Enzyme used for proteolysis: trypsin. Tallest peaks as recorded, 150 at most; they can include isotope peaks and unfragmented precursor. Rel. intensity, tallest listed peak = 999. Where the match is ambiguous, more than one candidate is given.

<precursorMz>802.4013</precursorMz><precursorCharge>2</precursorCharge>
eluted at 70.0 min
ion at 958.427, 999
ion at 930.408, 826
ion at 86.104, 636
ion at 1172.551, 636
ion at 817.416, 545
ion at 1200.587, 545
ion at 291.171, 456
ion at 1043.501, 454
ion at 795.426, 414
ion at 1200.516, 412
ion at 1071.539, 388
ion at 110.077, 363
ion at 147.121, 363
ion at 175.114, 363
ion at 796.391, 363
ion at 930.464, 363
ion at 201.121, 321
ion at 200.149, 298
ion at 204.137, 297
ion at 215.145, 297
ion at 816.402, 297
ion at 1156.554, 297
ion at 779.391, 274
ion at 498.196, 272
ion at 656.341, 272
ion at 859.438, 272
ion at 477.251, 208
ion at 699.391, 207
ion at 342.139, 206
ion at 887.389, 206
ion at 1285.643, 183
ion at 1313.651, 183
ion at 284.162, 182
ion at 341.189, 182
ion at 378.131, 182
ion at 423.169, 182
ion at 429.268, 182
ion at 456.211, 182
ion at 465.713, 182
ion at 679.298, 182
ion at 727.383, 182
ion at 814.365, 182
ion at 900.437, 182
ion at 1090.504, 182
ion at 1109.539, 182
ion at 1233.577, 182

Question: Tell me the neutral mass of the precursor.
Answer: Multiplying (m/z − 1.00728) by 2 gives a neutral mass of 1602.788 Da.

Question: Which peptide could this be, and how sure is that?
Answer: IVDRN(deam)GAC(cam)AIEISGK, probability 90%

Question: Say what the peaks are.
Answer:
- b(11)+, 1200.587
- y(3)+, 291.171
- b(10)+, 1071.539
- y(2)+, 204.137
- b(6)+, 656.341
- y(8)-H2O+, 859.438
- a(7)+, 699.391
- b(12)+, 1313.651
- b(7)+, 727.383

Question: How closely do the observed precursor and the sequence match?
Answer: With a calculated m/z of 802.4091, the error comes to -9.7 ppm.

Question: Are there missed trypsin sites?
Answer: Yes, 1: after R4.